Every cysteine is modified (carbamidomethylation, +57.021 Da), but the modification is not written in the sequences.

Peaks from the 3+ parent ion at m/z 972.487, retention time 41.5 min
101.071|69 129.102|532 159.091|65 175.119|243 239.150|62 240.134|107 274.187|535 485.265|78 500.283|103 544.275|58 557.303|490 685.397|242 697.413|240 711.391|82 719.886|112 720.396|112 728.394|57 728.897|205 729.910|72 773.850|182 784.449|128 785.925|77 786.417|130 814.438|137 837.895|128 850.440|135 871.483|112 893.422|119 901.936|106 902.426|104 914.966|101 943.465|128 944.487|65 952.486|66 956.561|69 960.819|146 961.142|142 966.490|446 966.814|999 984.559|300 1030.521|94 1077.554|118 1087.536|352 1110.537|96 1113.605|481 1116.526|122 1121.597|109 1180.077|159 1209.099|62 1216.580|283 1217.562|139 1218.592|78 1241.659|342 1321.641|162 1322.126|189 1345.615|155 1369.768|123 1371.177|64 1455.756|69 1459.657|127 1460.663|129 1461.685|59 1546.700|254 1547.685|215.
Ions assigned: 175.119 (y1) | 274.187 (y2) | 500.283 (y4) | 557.303 (y5) | 685.397 (y6) | 814.438 (y7) | 1030.521 (y9) | 1087.536 (y10) | 544.275 (y10^2) | 1216.580 (y11) | 1345.615 (y12) | 1459.657 (y13) | 1546.700 (y14) | 773.850 (y14^2) | 837.895 (y15^2) | 901.936 (y16^2) | 485.265 (b4) | 697.413 (b6) | 784.449 (b7) | 871.483 (b8) | 984.559 (b9) | 1113.605 (b10) | 1241.659 (b11) | 1369.768 (b12) | 728.897 (b13^2) | 785.925 (b14^2) | 850.440 (b15^2) | 914.966 (b16^2) | 943.465 (b17^2) | 1180.077 (b21^2) | 1321.641 (b24^2) | 1371.177 (b25^2) | 893.422 (y16-NH3^2) | 719.886 (b13-H2O^2) | 720.396 (b13-NH3^2) | 956.561 (a9) | 966.490 (precursor-H2O^3) | 966.814 (precursor-NH3^3) | 101.071 (immonium Q) | 159.091 (immonium W) | 1460.663 (y13 isotope)
Likeliest peptide: AAWRVLSSIEQKSNEEGSEEKGPEVR [confident]
Elemental formula: C123H199N37O45
Theoretical neutral mass: 2914.4421 Da

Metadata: The sample analysed here came from Homo sapiens. Recorded for this sample: material: cell lysate; method: SILAC, Q Exactive; silac pair: MCF-10A vs MCF-7. Digest: trypsin. Fragmentation mode: HCD.